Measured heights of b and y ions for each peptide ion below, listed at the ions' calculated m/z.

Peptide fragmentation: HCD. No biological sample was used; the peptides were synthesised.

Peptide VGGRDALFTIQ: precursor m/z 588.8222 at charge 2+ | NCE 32
147.076 582 y1+
157.097 11 b2+
260.160 163 y2+
335.188 16 b7++
361.208 14 y3+
370.220 18 b4+
408.722 32 b8++
459.246 126 b9++
485.247 41 b5+
556.284 74 b6+
669.368 385 b7+
816.436 481 b8+
917.484 999 b9+
1030.568 309 b10+
1077.569 15 y10+

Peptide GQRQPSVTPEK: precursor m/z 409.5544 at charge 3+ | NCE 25
147.113 129 y1+
171.598 11 b3++
186.087 99 b2+
187.108 49 y3++
235.627 119 b4++
237.632 111 y4++
276.155 71 y2+
284.154 122 b5++
287.166 27 y5++
327.670 364 b6++
342.188 158 b3+
373.208 999 y3+
377.204 91 b7++
379.208 479 y7++
427.728 64 b8++
470.247 546 b4+
474.256 795 y4+
476.254 21 b9++
521.288 521 y9++
540.775 7 b10++
573.324 531 y5+
585.317 16 y10++
654.332 125 b6+
660.356 307 y6+
753.400 64 b7+
757.409 175 y7+
854.448 22 b8+

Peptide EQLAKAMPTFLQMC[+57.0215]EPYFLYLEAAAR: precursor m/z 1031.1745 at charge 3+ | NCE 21
175.119 69 y1+
246.156 89 y2+
317.193 110 y3+
371.193 63 b3+
388.230 154 y4+
517.273 193 y5+
559.289 49 b10++
615.831 68 b11++
630.357 239 y6+
641.362 51 b6+
657.348 599 y11++
679.860 396 b12++
721.869 51 y12++
745.381 214 b13++
772.402 453 b7+
793.420 368 y7+
801.885 64 y13++
825.396 106 b14++
867.405 111 y14++
889.917 202 b15++
906.504 285 y8+
931.434 126 y15++
1053.573 180 y9+
1117.571 154 b10+
1216.636 88 y10+
1230.655 154 b11+
1313.689 999 y11+
1442.731 235 y12+
1489.754 77 b13+
1602.762 184 y13+
1733.803 90 y14+
1778.827 60 b15+

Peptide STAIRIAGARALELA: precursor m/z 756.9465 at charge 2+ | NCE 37
189.087 181 b2+
203.139 253 y2+
260.124 293 b3+
373.208 84 b4+
499.299 355 b10++
529.309 211 b5+
534.817 63 b11++
570.846 69 y11++
591.359 88 b12++
627.388 72 y12++
642.393 255 b6+
655.881 999 b13++
662.907 74 y13++
712.423 245 b14++
713.430 185 b7+
770.452 53 b8+
800.462 283 y8+
841.489 119 b9+
871.500 542 y9+
984.584 549 y10+

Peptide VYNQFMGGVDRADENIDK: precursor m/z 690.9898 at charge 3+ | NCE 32
147.113 416 y1+
262.140 434 y2+
263.139 486 b2+
375.224 84 y3+
377.182 77 b3+
480.741 59 y8++
489.267 86 y4+
505.241 85 b4+
616.299 117 y11++
618.309 139 y5+
644.810 659 y12++
710.330 807 y13++
783.865 899 y14++
847.894 375 y15++
897.392 88 b8+
904.915 999 y16++
905.415 954 b16++
960.474 67 y8+
986.447 270 y17++
1288.613 215 y12+
1419.653 107 y13+
1566.722 57 y14+

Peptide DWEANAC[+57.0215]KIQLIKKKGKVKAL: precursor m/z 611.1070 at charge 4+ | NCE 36
132.102 171 y1+
203.139 186 y2+
302.114 999 b2+
331.234 236 y3+
372.261 17 y7++
430.302 53 y4+
431.156 208 b3+
436.308 110 y8++
500.355 163 y9++
502.193 39 b4+
532.375 45 y14+++
556.898 86 y10++
558.397 35 y5+
585.718 120 y15+++
609.397 151 y16+++
613.440 115 y11++
615.419 196 y6+
647.412 342 y17+++
671.091 677 y18+++
677.469 180 y12++
687.273 22 b6+
714.105 650 y19+++
734.011 226 y13++
743.514 195 y7+
798.058 133 y14++
871.609 132 y8+
878.074 185 y15++
913.592 116 y16++
970.614 60 y17++
999.704 90 y9+
1225.872 26 y11+